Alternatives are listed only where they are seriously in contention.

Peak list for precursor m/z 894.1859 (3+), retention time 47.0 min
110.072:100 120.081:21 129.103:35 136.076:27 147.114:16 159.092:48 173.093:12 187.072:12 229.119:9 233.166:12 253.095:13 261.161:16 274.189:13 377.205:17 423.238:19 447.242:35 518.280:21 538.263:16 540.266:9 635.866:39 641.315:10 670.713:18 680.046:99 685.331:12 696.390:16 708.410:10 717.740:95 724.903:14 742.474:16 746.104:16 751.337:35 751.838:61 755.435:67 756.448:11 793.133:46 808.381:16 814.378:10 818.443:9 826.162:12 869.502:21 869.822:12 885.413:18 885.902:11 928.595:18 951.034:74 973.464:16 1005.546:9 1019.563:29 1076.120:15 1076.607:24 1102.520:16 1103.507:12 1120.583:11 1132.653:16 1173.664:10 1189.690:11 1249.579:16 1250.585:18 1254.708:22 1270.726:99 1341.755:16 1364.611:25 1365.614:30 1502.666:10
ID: TADIERVLSLGVHGPLELHLILVEG (0.90)
PTMs: none
Matched intensity: 18%
Backbone bonds with an ion: 7 of 24
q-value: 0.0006
Source protein: LUD domain-containing protein (DVU_3032, Q726S4)
Position in protein: 185-209
Protein's organism: Nitratidesulfovibrio vulgaris
Precursor neutral mass: 2679.536 Da
Fragment annotation: 110.07 (immonium H); 173.09 (b2); 187.07 (y2-H2O); 696.39 (b13 2+); 724.90 (b14 2+); 951.03 (b18 2+); 1019.56 (b19 2+); 1132.65 (b21 2+); 1254.71 (b12)

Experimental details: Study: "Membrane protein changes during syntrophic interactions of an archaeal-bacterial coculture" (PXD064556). The study covers Nitratidesulfovibrio vulgaris str. Hildenborough and Methanococcus maripaludis S2. Conditions of this sample: material: whole cells; medium: CCMA medium, anaerobic, 37 °C; time: stationary phase. For digestion, trypsin was used. MS2 spectra: HCD, acquired on Orbitrap Exploris 480.